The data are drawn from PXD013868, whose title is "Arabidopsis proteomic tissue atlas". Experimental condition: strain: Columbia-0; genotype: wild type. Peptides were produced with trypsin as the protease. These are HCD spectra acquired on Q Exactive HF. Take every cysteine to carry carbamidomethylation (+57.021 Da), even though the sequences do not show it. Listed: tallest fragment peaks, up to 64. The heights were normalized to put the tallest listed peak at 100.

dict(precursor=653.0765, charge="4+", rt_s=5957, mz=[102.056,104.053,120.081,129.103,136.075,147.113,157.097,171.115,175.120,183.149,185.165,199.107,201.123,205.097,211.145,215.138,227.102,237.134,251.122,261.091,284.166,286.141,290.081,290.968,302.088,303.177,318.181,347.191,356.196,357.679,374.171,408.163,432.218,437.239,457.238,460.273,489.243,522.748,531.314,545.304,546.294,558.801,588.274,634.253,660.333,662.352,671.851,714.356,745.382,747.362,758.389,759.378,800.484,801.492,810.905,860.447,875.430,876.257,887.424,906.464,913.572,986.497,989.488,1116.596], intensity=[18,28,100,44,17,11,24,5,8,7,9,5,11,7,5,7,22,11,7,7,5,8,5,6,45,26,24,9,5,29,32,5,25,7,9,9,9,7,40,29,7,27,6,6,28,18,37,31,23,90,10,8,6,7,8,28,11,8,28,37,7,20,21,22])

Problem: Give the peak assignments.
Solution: y1 (175.120); y3 (303.177); y4 (432.218); y5 (545.304); y6 (660.333); y7 (747.362); y8 (860.447); y9 (989.488); b2 (237.134); b8 (906.464); b10 (1116.596); b10²⁺ (558.801); b12²⁺ (671.851); b13²⁺ (745.382); b14²⁺ (810.905); b15²⁺ (875.430); b9-NH3 (986.497); int. GI (171.115); int. IP-CO (183.149); int. PE-CO (199.107); int. IS (201.123); int. IP (211.145); int. PE (227.102); int. ME (261.091); int. PEF (374.171); int. PLPE (437.239); int. PEFME (634.253); immonium E (102.056); immonium M (104.053); immonium F (120.081)

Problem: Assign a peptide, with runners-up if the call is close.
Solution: VHFSQHGIPLPEFMEISDIEGAR, 0.99

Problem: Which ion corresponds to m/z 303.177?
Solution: The peak at m/z 303.177 is assigned to y3, which represents the last 3 residues (GAR), charge 1+.

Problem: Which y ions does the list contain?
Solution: y1, y3, y4, y5, y6, y7, y8 and y9.